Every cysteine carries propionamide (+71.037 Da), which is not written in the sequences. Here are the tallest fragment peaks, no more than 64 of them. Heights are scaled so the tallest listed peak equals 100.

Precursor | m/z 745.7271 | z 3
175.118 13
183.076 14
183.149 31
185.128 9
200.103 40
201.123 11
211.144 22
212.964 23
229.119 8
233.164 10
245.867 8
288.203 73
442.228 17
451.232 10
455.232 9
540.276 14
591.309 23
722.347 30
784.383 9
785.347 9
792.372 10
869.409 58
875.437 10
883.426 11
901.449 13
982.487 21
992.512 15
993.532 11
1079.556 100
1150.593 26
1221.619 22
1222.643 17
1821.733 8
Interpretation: AQMALWTVLAAPLFMSTDLR [near certain]
PTMs: none; Molecular formula: C102H163N25O27S2; Calculated monoisotopic mass: 2234.1592 Da; Mass error: +0.1 ppm; Intensity explained: 76%; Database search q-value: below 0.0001; Protein: Alpha-N-acetylgalactosaminidase (NAGA, Q58DH9); Protein positions: 268-287; Species: Bos taurus; Observed mass: 2234.159 Da; Order taken from the database: A1-Q2, M3-V8, S16-D18
Peak assignments:
175.12	y1
183.08	b2-NH3
183.15	internal PL-CO
185.13	internal AL
200.10	b2
201.12	internal TV
211.14	internal PL
229.12	internal DL
288.20	y2
540.28	y9^2+
591.31	y5
722.35	y6
784.38	b7-H2O
869.41	y7
901.45	b8
982.49	y8
1079.56	y9
1150.59	y10
1221.62	y11

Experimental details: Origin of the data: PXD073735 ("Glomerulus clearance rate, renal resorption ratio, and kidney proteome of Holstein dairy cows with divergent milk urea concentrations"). Organism of origin: Bos taurus. The sample: strain: German Holstein; material: kidney cortex and medulla; medium: total mixed ration, 15% crude protein. Peptides were generated by digestion with trypsin. These spectra were measured on Q Exactive HF.